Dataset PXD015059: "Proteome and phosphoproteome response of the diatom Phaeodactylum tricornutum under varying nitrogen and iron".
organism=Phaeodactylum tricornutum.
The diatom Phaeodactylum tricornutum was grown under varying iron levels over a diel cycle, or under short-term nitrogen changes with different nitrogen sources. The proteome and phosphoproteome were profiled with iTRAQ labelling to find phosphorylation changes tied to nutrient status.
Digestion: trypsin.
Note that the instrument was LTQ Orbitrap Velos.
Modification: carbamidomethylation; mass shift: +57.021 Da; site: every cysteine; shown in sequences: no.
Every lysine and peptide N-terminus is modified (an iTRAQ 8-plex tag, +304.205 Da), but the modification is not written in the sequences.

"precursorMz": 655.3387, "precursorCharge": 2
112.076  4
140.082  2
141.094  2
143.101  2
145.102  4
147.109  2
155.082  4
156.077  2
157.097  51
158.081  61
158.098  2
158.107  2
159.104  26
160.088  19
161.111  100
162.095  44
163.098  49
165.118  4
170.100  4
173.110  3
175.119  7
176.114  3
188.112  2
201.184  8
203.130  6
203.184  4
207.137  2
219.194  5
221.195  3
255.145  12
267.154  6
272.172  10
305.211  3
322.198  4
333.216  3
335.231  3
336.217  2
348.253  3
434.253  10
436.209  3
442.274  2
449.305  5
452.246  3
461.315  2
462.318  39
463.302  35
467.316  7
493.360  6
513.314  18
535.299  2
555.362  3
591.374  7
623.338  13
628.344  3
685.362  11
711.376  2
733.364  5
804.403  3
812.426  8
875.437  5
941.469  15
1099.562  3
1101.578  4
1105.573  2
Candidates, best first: {"ETM[Oxidation]DAAVPR": "fairly high"}
Modifications: oxidation on M3
Elemental formula: C47[13C]7H92N15[15N]O19S
Calculated mass: 1308.6651 Da
Mass error: -1.7 ppm
Backbone bonds with an ion: 7 of 8
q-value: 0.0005
Neutral mass: 1308.663 Da
Stretches of unproven order: A6-V7
Marked peaks: 175.12 y1 | 255.15 y2-NH3 | 272.17 y2 | 305.21 cleaved tag | 434.25 b1 | 442.27 y4 | 513.31 y5 | 535.30 b2 | 623.34 parent-CH4SO^2+ | 628.34 y6 | 711.38 y7-CH4SO | 733.36 b4-CH4SO | 804.40 b5-CH4SO | 812.43 y8-CH4SO | 875.44 b6-CH4SO